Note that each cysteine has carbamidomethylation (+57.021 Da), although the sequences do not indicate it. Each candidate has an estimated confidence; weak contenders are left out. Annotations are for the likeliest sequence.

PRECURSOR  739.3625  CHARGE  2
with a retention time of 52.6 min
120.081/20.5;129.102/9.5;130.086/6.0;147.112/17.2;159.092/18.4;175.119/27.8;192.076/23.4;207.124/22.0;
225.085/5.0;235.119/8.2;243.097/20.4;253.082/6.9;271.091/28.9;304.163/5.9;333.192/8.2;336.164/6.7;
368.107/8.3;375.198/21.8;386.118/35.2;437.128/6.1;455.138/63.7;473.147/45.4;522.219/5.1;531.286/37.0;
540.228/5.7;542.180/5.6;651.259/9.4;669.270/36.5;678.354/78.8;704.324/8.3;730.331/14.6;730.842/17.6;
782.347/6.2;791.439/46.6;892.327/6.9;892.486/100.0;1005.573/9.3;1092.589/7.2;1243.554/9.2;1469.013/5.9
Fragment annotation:
175.119	y1 +R
304.163	y2 +E
375.198	y3 +A
531.286	y5 +GV
678.354	y6 +F
791.439	y7 +I
892.486	y8 +T
1005.573	y9 +L
1092.589	y10 +S
271.091	b2 +[Delta:H(2)C(2)]-ED
386.118	b3 +D
473.147	b4 +S
253.082	b2-18
368.107	b3-18
455.138	b4-18
669.270	b6-18
782.347	b7-18
243.097	a2
730.842	p-17^2
120.081	immonium F
Assignment: [Delta:H(2)C(2)]-EDDSLTIFGVAER
Estimated confidence: good
Mods: an acetaldehyde adduct on the N-terminus
Intensity explained: 76%
Bonds covered: 10 of 12
From protein: Neurofascin (Nfasc, Q810U3)
Taxon: Mus musculus
Observed mass: 1476.710 Da

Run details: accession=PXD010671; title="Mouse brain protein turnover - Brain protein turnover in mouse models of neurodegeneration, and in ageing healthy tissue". The sample material stems from Mus musculus. Experimental condition: medium: heavy lysine (13C6-lysine) diet. Cleaved with trypsin. The instrument in this experiment was Q Exactive; ions were fragmented by HCD.